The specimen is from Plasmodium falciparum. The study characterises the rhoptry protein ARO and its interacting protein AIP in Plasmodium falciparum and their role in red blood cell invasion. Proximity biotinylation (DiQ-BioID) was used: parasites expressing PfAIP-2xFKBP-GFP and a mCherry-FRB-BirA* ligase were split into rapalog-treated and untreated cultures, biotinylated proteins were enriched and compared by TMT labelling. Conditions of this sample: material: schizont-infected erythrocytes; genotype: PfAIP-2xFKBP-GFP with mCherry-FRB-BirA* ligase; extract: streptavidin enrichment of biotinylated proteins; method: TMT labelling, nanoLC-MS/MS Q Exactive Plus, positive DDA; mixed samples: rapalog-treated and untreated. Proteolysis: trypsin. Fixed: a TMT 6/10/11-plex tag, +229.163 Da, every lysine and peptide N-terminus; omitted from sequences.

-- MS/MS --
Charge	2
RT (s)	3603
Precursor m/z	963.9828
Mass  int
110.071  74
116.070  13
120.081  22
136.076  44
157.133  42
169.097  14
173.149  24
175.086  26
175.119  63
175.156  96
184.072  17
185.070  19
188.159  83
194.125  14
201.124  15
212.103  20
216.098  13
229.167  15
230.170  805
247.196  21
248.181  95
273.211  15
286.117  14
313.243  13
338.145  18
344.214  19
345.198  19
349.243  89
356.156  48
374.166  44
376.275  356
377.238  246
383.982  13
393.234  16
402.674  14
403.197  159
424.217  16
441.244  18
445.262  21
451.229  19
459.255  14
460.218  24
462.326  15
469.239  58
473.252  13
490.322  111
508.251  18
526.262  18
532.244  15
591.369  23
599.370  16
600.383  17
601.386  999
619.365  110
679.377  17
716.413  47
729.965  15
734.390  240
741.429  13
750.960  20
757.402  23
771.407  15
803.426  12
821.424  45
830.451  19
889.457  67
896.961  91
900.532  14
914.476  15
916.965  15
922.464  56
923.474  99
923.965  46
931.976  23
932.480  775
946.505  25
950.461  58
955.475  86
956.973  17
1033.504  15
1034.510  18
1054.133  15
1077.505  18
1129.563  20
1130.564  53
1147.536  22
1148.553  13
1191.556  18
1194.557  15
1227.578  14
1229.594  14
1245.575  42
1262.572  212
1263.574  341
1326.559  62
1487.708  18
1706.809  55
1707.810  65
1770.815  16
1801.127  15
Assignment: FLEDSEM(ox)NDPQK
Probability: 99%
Alternatives: none
Elemental formula: C77[13C]8H133N17[15N]2O29S
Monoisotopic mass: 1925.9446 Da
Backbone bonds with an ion: 10 of 11
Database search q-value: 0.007
Neutral mass: 1925.951 Da
Residues whose order the peaks leave open: P10-Q11
Peak annotations:
376.28,y(1)
601.39,y(3)
716.41,y(4)
830.45,y(5)
377.24,b(1)
490.32,b(2)
619.37,b(3)
734.39,b(4)
821.42,b(5)
950.46,b(6)
1326.56,b(9)
1129.56,y(8)-CH4SO
1033.50,b(7)-CH4SO
1262.57,b(9)-CH4SO
349.24,a(1)
462.33,a(2)
591.37,a(3)
931.98,precursor-CH4SO++
120.08,immonium F
230.17,cleaved tag
1034.51,b(7)-CH4SO iso1